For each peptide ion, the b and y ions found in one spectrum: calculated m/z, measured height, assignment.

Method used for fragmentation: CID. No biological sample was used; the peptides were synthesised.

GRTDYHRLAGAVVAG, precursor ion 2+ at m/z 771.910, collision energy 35
214.130	1	b(2)
246.145	1	y(3)
315.178	4	b(3)
345.213	1	y(4)
407.251	1	y(9)²⁺
416.250	2	y(5)
430.204	62	b(4)
443.718	4	b(7)²⁺
473.272	1	y(6)
500.260	6	b(8)²⁺
535.778	5	b(9)²⁺
544.309	1	y(7)
557.312	6	y(11)²⁺
564.289	7	b(10)²⁺
593.268	6	b(5)
599.807	16	b(11)²⁺
649.342	27	b(12)²⁺
657.393	3	y(8)
665.349	3	y(13)²⁺
698.876	28	b(13)²⁺
730.327	6	b(6)
734.394	33	b(14)²⁺
743.400	18	y(14)²⁺
813.494	6	y(9)
886.428	4	b(7)
950.553	10	y(10)
999.512	1	b(8)
1070.549	1	b(9)
1113.616	100	y(11)
1127.570	1	b(10)
1198.608	1	b(11)
1228.643	4	y(12)
1297.676	1	b(12)
1329.691	8	y(13)
1396.744	1	b(13)

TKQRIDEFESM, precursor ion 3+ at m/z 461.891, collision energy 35
150.058	21	y(1)
230.150	1	b(2)
237.090	20	y(2)
314.200	2	b(5)²⁺
358.208	1	b(3)
366.133	1	y(3)
371.714	3	b(6)²⁺
436.235	2	b(7)²⁺
509.769	7	b(8)²⁺
513.201	2	y(4)
514.310	1	b(4)
574.291	74	b(9)²⁺
577.761	1	y(9)²⁺
617.807	100	b(10)²⁺
627.394	8	b(5)
642.244	9	y(5)
742.421	1	b(6)
757.271	13	y(6)
871.463	1	b(7)
1147.574	1	b(9)

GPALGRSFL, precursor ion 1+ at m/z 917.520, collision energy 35
279.170	1	y(2)
339.203	13	b(4)
366.202	3	y(3)
396.224	11	b(5)
522.303	9	y(4)
552.325	100	b(6)
579.325	18	y(5)
639.357	32	b(7)
692.409	30	y(6)
763.446	33	y(7)
786.426	70	b(8)
860.499	12	y(8)

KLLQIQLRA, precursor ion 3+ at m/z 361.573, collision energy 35
180.124	2	y(3)²⁺
242.168	33	b(4)²⁺
242.186	33	b(2)
244.153	15	y(4)²⁺
246.156	7	y(2)
298.710	32	b(5)²⁺
300.695	40	y(5)²⁺
355.270	14	b(3)
359.240	4	y(3)
364.724	1	y(6)²⁺
419.281	4	b(7)²⁺
421.266	12	y(7)²⁺
477.808	2	y(8)²⁺
483.329	100	b(4)
487.299	94	y(4)
497.332	9	b(8)²⁺
596.413	23	b(5)
600.383	11	y(5)
724.472	2	b(6)

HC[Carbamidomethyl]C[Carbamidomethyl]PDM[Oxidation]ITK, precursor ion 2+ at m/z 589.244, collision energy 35
248.160	18	y(2)
278.094	1	b(4)²⁺
298.097	65	b(2)
312.157	1	y(5)²⁺
361.245	5	y(3)
409.125	7	b(6)²⁺
458.127	17	b(3)
465.667	1	b(7)²⁺
508.280	50	y(4)
516.191	17	b(8)²⁺
520.714	68	y(8)²⁺
555.180	1	b(4)
623.307	4	y(5)
670.207	61	b(5)
720.360	66	y(6)
817.243	25	b(6)
880.390	100	y(7)
930.327	30	b(7)
1031.374	17	b(8)
1040.421	50	y(8)

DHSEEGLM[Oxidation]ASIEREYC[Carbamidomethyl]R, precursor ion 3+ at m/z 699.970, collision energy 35
235.088	2	b(4)²⁺
253.093	11	b(2)
314.131	1	y(4)²⁺
328.120	1	b(6)²⁺
335.150	1	y(2)
340.125	2	b(3)
392.182	3	y(5)²⁺
456.703	1	y(6)²⁺
458.179	1	b(8)²⁺
469.168	2	b(4)
493.698	1	b(9)²⁺
498.213	2	y(3)
513.245	1	y(7)²⁺
537.214	1	b(10)²⁺
556.761	4	y(8)²⁺
592.280	3	y(9)²⁺
598.210	3	b(5)
627.255	2	y(4)
658.277	1	b(12)²⁺
665.798	4	y(10)²⁺
722.340	2	y(11)²⁺
736.328	1	b(13)²⁺
750.850	16	y(12)²⁺
768.316	2	b(7)
783.357	7	y(5)
800.849	1	b(14)²⁺
815.372	17	y(13)²⁺
879.893	40	y(14)²⁺
882.381	8	b(15)²⁺
912.399	1	y(6)
915.351	3	b(8)
923.409	100	y(15)²⁺
962.396	1	b(16)²⁺
986.388	1	b(9)
1025.483	1	y(7)
1073.420	1	b(10)
1112.515	1	y(8)
1183.552	1	y(9)
1186.505	1	b(11)
1315.547	1	b(12)
1330.588	1	y(10)
1443.672	1	y(11)

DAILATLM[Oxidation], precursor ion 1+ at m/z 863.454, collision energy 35
279.137	5	y(2)
300.155	3	b(3)
380.185	20	y(3)
413.239	7	b(4)
451.222	30	y(4)
484.277	32	b(5)
564.306	36	y(5)
585.324	40	b(6)
677.390	15	y(6)
698.408	100	b(7)
748.427	2	y(7)

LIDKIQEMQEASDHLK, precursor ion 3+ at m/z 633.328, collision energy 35
199.132	8	y(3)²⁺
227.175	6	b(2)
260.197	7	y(2)
292.194	2	b(5)²⁺
300.161	3	y(5)²⁺
335.680	2	y(6)²⁺
342.202	5	b(3)
356.224	3	b(6)²⁺
397.256	8	y(3)
400.201	5	y(7)²⁺
420.745	4	b(7)²⁺
464.230	4	y(8)²⁺
470.297	7	b(4)
486.265	17	b(8)²⁺
512.283	14	y(4)
529.750	17	y(9)²⁺
550.294	13	b(9)²⁺
583.381	17	b(5)
594.272	20	y(10)²⁺
599.315	27	y(5)
650.334	4	b(11)²⁺
658.301	5	y(11)²⁺
670.352	29	y(6)
711.440	10	b(6)
714.843	10	y(12)²⁺
751.364	5	b(13)²⁺
778.891	8	y(13)²⁺
799.394	34	y(7)
836.404	100	y(14)²⁺
840.483	22	b(7)
876.435	17	b(15)²⁺
892.946	11	y(15)²⁺
927.453	17	y(8)
971.523	13	b(8)
1058.494	4	y(9)
1099.582	5	b(9)
1187.536	3	y(10)
1228.624	1	b(10)
1315.595	1	y(11)
1428.679	1	y(12)

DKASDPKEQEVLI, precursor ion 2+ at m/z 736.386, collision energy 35
244.129	2	b(2)
245.186	4	y(2)
315.166	4	b(3)
344.254	1	y(3)
402.198	7	b(4)
436.211	1	b(8)²⁺
473.297	1	y(4)
478.277	1	y(8)²⁺
500.241	3	b(9)²⁺
517.225	66	b(5)
564.762	4	b(10)²⁺
579.306	1	y(10)²⁺
601.356	1	y(5)
614.278	43	b(6)
614.296	43	b(11)²⁺
614.825	43	y(11)²⁺
670.838	100	b(12)²⁺
678.872	11	y(12)²⁺
742.373	2	b(7)
858.493	1	y(7)
871.416	4	b(8)
955.546	65	y(8)
999.474	4	b(9)
1070.573	3	y(9)
1128.517	6	b(10)
1157.605	5	y(10)
1227.585	16	b(11)
1228.642	13	y(11)
1340.669	1	b(12)

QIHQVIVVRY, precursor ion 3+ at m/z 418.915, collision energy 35
182.081	1	y(1)
190.108	1	b(3)²⁺
219.129	1	y(3)²⁺
242.150	1	b(2)
254.137	2	b(4)²⁺
268.663	13	y(4)²⁺
303.672	15	b(5)²⁺
325.205	14	y(5)²⁺
338.182	18	y(2)
360.214	27	b(6)²⁺
374.739	2	y(6)²⁺
379.209	2	b(3)
409.748	12	b(7)²⁺
437.251	37	y(3)
459.282	1	b(8)²⁺
507.267	10	b(4)
507.298	10	y(8)²⁺
536.319	100	y(4)
537.333	33	b(9)²⁺
563.840	1	y(9)²⁺
606.336	17	b(5)
649.403	30	y(5)
719.420	4	b(6)
748.472	1	y(6)
818.488	1	b(7)
876.530	1	y(7)

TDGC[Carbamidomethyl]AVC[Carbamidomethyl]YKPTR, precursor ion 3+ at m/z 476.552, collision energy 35
175.119	1	y(1)
187.113	1	y(3)²⁺
217.082	12	b(2)
251.161	1	y(4)²⁺
274.103	2	b(3)
276.167	1	y(2)
332.692	2	y(5)²⁺
373.219	3	y(3)
412.708	8	y(6)²⁺
434.134	4	b(4)
462.242	11	y(7)²⁺
497.761	26	y(8)²⁺
501.314	1	y(4)
505.171	1	b(5)
528.218	10	b(9)²⁺
577.776	13	y(9)²⁺
604.240	1	b(6)
606.287	100	y(10)²⁺
663.800	12	y(11)²⁺
664.378	12	y(5)
764.270	1	b(7)
824.408	1	y(6)
923.477	1	y(7)
927.333	1	b(8)
994.514	1	y(8)
1055.428	1	b(9)
1154.545	1	y(9)